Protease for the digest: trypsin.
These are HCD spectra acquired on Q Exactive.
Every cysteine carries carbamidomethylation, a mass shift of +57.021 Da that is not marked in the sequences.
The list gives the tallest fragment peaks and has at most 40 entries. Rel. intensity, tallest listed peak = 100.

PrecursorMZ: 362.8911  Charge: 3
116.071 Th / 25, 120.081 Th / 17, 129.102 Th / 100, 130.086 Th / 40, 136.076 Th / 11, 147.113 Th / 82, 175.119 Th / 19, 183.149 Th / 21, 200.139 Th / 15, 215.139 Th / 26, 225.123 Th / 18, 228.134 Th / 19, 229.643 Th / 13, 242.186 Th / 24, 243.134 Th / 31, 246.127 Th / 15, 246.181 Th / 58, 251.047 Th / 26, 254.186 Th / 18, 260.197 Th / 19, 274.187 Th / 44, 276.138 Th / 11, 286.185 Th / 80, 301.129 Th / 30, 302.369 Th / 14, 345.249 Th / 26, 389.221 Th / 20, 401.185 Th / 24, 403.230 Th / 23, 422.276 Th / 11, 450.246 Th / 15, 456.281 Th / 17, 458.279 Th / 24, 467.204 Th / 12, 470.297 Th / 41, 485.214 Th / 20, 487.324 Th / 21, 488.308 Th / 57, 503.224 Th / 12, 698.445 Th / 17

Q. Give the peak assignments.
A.
147.11	y1
246.18	y2
345.25	y3
488.31	y4
698.45	y6
242.19	b2
389.22	b3
129.10	y1-H2O
130.09	y1-NH3
470.30	y4-H2O
422.28	b4-CH4SO

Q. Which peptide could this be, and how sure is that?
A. LKM[Oxidation]PIE[Methyl]VVK - 0.90